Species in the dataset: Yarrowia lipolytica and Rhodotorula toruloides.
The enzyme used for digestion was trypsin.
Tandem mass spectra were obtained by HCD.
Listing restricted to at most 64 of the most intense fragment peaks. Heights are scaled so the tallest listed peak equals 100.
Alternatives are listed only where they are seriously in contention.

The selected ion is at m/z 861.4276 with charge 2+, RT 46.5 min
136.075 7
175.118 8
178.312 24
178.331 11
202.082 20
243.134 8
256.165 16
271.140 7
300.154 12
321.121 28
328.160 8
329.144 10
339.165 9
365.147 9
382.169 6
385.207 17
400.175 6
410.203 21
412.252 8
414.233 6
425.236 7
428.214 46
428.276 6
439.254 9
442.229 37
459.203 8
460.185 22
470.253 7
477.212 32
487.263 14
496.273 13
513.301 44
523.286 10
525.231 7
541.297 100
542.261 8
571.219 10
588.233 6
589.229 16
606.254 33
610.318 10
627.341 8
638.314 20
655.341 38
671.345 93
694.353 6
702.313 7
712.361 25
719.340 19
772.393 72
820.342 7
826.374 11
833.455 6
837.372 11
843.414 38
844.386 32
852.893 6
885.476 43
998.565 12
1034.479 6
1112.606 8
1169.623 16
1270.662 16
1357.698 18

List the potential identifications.
SNYSTGNLLTPSPSQR
Confidence: 0.99

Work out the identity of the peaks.
136.075 imm Y
175.118 y1
202.082 b2
365.147 b3
487.263 y4
671.345 y6
772.393 y7
820.342 b8-NH3
837.372 b8
885.476 y8
998.565 y9
1034.479 b10-NH3
1112.606 y10
1169.623 y11
1270.662 y12
1357.698 y13

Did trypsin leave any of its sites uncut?
Missed sites: 0.

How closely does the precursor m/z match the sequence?
The theoretical value, m/z 861.4263, yields a relative error of +1.5 ppm.

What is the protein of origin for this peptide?
F-box domain-containing protein (AAT19DRAFT_10508, A0A2S9ZYX9, Rhodotorula toruloides), residues 537 to 552 (shared; other genes: 1).

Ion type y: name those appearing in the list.
y1, y4, y6, y7, y8, y9, y10, y11, y12 and y13.